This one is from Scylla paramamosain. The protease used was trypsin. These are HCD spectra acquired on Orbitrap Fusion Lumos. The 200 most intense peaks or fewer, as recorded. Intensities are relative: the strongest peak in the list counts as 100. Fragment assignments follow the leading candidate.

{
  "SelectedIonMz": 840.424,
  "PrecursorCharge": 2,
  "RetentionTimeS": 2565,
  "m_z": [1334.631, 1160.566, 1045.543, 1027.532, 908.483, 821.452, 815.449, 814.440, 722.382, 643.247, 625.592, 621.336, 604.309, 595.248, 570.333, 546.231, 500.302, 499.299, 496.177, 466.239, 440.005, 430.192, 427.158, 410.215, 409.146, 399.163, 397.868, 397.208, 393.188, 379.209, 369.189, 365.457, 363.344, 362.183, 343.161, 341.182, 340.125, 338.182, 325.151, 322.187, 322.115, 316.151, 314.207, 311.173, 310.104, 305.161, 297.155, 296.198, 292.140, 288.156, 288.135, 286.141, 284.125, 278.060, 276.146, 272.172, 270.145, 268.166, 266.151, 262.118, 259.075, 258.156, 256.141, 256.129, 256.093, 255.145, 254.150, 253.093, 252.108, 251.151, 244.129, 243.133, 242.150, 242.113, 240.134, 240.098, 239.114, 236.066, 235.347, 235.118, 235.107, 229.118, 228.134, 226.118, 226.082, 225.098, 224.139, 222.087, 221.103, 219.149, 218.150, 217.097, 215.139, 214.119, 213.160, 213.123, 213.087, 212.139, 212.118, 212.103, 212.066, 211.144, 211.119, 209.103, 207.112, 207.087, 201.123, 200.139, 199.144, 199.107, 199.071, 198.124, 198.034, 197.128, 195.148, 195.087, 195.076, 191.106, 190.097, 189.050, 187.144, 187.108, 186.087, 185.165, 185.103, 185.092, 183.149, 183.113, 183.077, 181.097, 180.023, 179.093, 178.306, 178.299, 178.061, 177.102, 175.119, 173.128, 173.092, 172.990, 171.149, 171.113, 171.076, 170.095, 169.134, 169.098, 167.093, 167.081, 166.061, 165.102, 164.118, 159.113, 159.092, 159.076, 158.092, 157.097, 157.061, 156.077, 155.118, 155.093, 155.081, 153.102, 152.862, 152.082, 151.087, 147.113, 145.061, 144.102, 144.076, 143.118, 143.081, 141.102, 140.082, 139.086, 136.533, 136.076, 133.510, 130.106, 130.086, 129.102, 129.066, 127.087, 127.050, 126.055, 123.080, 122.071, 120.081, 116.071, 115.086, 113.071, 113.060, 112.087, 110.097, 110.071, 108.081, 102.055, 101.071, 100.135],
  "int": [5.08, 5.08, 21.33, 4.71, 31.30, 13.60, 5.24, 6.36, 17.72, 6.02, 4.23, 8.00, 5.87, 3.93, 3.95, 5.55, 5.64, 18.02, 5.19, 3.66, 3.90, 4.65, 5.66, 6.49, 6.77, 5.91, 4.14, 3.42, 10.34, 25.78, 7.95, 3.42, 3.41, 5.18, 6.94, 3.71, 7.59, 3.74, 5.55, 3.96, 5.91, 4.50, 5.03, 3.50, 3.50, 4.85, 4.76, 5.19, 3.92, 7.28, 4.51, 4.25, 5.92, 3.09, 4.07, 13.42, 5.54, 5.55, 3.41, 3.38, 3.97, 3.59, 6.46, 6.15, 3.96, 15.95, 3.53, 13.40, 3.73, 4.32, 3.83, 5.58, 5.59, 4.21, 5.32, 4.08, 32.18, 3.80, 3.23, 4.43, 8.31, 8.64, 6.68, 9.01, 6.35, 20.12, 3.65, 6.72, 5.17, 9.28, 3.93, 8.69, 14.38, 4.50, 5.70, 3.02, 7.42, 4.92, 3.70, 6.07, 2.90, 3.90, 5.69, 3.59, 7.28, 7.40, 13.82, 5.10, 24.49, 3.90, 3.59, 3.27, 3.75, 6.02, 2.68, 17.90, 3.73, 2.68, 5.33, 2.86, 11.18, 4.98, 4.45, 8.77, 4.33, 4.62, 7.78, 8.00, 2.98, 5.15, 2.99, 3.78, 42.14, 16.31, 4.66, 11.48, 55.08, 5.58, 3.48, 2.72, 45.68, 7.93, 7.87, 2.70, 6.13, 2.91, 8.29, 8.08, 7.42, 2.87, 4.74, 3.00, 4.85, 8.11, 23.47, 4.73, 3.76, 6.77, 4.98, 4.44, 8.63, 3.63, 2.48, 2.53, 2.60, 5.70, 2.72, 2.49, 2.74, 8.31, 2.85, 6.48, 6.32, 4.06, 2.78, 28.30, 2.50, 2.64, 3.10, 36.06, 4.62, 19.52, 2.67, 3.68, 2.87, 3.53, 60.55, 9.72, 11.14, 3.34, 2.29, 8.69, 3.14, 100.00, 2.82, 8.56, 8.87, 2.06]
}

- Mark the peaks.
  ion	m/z
immonium E	102.055
immonium H	110.071
immonium R-NH3	112.087
immonium F	120.081
y1-NH3	158.092
a2	171.149
y1	175.119
b2	199.144
int(SVT-H2O)	270.145
int(SVT)	288.156
int(VTL-H2O)	296.198
y2-NH3	305.161
int(VTL)	314.207
int(SDH-H2O)	322.115
y2	322.187
int(SDH)	340.125
y3-NH3	362.183
y3	379.209
int(SSDH)	427.158
y5-NH3	604.309
y5	621.336
y6	722.382
y7	821.452
y8	908.483
y9-H2O	1027.532
y9	1045.543
y10	1160.566
y12	1334.631

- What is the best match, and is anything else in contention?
  VVFSSDHSVTLEGFR - confident

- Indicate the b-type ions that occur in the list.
  b2.

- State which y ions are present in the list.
  y1, y2, y3, y5, y6, y7, y8, y9, y10 and y12.